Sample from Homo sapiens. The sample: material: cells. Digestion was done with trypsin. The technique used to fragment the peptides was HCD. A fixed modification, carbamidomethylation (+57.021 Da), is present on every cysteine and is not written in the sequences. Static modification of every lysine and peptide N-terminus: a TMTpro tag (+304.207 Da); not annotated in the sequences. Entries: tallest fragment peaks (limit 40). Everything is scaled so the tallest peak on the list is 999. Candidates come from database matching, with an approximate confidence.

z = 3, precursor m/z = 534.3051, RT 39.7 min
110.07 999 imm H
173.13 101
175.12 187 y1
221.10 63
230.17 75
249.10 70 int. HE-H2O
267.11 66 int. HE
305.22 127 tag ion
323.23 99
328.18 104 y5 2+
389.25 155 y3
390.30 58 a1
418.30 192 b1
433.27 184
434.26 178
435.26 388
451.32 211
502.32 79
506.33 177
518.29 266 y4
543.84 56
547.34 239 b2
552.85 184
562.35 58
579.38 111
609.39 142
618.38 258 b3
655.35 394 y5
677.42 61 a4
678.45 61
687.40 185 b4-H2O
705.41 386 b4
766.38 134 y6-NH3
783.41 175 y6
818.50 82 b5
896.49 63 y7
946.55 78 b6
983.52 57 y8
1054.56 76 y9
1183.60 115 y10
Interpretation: IEASLQHEITR - 0.99
Modified residues: only the fixed ones; Calculated mass: 1599.8905 Da; Matched intensity: 68%; Bond coverage: 9 of 10; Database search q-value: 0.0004; Neutral mass: 1599.893 Da